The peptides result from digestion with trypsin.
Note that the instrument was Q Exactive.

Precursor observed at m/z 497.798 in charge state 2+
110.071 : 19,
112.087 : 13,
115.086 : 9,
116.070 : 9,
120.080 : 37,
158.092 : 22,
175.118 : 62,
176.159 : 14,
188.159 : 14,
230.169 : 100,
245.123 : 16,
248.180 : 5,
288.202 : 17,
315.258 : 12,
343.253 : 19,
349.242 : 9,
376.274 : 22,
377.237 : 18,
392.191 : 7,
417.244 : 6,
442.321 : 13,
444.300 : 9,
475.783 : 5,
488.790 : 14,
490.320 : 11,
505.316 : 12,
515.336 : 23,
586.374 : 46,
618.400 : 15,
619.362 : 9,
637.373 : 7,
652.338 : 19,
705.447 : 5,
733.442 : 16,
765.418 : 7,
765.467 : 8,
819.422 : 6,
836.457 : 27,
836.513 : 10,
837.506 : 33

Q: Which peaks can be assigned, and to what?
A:
y1: 175.118
y6: 652.338
b1: 343.253
b2: 444.300
b3: 515.336
b4: 586.374
b5: 733.442
y1-17: 158.092
y2-17: 245.123
y3-17: 392.191
a1: 315.258
a5: 705.447
p-18^2+: 488.790
immonium R-17: 112.087
immonium F: 120.080
intact tag: 230.169

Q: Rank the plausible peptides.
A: [+229.1629]-LTAAFSR (99%)

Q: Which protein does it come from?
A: MICOS complex subunit MIC60 (NEMVEDRAFT_v1g50774, A7SYX7), residues 323 to 329.